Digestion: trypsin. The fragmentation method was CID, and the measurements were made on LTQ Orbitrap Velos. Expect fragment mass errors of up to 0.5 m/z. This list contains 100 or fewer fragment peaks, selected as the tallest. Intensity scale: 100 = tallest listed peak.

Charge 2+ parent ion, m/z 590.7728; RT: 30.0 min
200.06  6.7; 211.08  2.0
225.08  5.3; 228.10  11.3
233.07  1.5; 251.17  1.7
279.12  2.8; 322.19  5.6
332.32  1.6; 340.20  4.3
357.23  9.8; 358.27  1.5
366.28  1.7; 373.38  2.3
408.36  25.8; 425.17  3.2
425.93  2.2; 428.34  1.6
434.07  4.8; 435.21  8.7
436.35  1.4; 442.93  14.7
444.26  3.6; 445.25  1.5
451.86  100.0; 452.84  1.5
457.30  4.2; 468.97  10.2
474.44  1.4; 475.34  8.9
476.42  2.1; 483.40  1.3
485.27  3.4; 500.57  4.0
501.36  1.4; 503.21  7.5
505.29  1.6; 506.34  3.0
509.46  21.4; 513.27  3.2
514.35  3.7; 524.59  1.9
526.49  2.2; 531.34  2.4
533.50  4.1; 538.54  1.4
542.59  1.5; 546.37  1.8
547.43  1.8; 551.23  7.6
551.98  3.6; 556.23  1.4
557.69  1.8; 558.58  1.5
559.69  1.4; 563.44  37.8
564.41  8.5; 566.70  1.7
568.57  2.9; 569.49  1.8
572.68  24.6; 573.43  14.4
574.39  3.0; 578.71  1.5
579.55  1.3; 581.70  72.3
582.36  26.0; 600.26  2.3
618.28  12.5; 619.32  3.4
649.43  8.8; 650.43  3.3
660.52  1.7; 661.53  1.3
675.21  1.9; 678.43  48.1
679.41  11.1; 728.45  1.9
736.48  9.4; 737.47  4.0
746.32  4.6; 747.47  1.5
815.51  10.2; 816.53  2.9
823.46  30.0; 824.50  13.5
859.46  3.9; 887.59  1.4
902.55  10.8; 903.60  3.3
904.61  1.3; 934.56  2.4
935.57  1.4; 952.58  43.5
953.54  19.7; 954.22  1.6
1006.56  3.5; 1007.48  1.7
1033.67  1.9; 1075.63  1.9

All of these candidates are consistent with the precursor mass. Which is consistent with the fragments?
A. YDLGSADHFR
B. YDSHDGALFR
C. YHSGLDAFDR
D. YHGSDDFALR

Answer: B
The b and y ions that match come to 9 for A, 19 for B, 5 for C and 8 for D.

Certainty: 0.99
Peak assignments:
451.86 y8^2+
581.70 precursor-H2O^2+
678.43 y6
563.44 y5
408.36 y7^2+
509.46 y9^2+
442.93 y8-H2O^2+
618.28 b5
679.41 y6 M+1
902.55 y8
815.51 y7
475.34 a4
435.21 y3
564.41 y5 M+1
503.21 b4
322.19 y2
746.32 b7
859.46 b8
1006.56 b9
485.27 b4-H2O
619.32 b5 M+1
903.60 y8 M+1
506.34 y4
816.53 y7 M+1
279.12 b2
600.26 b5-H2O
1007.48 b9 M+1
747.47 b7 M+1
436.35 y3 M+1